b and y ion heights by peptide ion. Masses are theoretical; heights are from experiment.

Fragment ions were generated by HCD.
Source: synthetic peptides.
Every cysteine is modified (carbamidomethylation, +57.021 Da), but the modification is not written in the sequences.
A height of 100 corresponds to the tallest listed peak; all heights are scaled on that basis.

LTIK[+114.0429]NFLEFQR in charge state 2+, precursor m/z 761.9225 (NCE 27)
175.119 15 y1+
215.139 16 b2+
303.178 14 y2+
450.246 33 y3+
570.361 21 b4+
579.289 43 y4+
598.315 51 y8++
654.857 97 y9++
684.404 6 b5+
692.373 36 y5+
705.380 42 y10++
831.472 11 b6+
839.441 37 y6+
944.556 11 b7+
953.484 100 y7+
1073.599 10 b8+
1195.622 47 y8+
1220.667 5 b9+
1308.706 17 y9+
1348.726 4 b10+

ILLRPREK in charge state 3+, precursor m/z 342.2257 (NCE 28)
147.113 1 y1+
227.175 2 b2+
399.751 36 y6++
456.293 100 y7++
529.309 7 y4+

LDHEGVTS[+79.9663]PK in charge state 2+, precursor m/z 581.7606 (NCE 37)
147.113 20 y1+
229.118 10 b2+
244.166 100 y2+
366.177 71 b3+
411.164 4 y3+
467.705 43 y8++
495.220 29 b4+
512.212 4 y4+
525.219 10 y9++
552.241 14 b5+
611.280 2 y5+
651.310 31 b6+
668.302 29 y6+
752.357 3 b7+
797.344 11 y7+